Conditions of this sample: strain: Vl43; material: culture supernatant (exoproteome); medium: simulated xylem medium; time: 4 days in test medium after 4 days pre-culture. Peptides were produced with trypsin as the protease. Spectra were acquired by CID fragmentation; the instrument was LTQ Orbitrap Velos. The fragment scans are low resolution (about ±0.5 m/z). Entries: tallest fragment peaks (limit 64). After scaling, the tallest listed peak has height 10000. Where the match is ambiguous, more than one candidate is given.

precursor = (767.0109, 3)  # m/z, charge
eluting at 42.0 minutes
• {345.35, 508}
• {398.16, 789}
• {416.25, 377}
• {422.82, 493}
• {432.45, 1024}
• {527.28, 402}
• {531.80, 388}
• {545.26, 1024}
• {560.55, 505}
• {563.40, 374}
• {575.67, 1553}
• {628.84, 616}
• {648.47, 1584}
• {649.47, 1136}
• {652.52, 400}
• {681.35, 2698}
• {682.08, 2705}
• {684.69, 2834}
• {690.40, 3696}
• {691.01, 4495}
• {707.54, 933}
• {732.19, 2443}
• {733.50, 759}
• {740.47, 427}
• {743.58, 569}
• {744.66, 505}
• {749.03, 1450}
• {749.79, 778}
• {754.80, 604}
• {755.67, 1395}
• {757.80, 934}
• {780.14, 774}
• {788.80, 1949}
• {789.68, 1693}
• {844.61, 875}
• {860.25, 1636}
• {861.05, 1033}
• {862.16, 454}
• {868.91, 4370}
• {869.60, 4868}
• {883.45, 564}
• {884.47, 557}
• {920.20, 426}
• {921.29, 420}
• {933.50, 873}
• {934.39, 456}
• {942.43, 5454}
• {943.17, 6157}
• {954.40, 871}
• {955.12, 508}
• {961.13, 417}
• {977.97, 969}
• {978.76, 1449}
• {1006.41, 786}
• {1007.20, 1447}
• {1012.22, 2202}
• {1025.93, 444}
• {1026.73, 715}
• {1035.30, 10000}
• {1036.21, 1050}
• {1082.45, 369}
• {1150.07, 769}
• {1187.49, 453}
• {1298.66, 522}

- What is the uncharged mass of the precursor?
  Applying (m/z − 1.00728) × 3 yields 2298.011 Da.

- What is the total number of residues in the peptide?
  22 residues in total.

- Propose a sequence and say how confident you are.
  TEGGAFC(cam)NTPDSAFHFGGVATR
Confidence: 99%
Also possible: none

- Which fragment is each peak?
  1035.30: y20++ or b10
942.43: y17++
868.91: y16++
690.40: y20+++ or y7-NH3
681.35: y13++
732.19: y14++
788.80: y15++
575.67: b11++ or y11++
545.26: b6-H2O
977.97: y18++
707.54: y7
844.61: y8
933.50: y17-H2O++
398.16: b5-H2O
1006.41: y19++
422.82: y8++
531.80: y10++
416.25: b5
563.40: b6